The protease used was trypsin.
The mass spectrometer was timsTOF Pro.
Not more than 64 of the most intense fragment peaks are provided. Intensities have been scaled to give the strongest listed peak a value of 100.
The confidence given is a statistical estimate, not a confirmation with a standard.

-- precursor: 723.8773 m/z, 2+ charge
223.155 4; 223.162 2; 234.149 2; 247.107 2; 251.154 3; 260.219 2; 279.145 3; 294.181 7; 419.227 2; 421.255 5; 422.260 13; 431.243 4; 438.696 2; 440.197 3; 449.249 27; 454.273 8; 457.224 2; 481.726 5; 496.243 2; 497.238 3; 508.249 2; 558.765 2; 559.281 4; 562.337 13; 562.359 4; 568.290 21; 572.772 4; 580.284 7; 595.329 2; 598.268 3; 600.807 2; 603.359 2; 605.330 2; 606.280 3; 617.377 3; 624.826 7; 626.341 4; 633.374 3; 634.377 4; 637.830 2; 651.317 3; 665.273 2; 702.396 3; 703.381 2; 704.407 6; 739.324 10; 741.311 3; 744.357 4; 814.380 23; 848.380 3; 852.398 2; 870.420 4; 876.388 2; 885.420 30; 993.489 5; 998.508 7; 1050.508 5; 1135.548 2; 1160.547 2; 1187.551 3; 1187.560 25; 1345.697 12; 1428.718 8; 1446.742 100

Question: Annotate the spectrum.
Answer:
mz,ion
454.27,y4
814.38,y7
885.42,y8
998.51,y9
1135.55,y10
568.29,y10++
624.83,y11++
1345.70,y12
449.25,b4
562.34,b5
633.37,b6
704.41,b7
993.49,b9
497.24,b9++
1050.51,b10
1187.56,b11
559.28,y10-H2O++
294.18,b3-H2O
431.24,b4-H2O
421.26,a4
1446.74,prec
603.36,internal PLHIAA

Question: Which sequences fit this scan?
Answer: TPLHIAAC(cam)EGHLK
Conf.: 0.99

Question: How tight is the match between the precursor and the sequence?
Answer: m/z (calc) = 723.8797; error = -3.4 ppm.

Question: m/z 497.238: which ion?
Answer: The peak at m/z 497.238 comes from b9++, that is, the first 9 residues (TPLHIAACE), charge 2+.

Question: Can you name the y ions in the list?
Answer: y4, y7, y8, y9, y10, y11 and y12.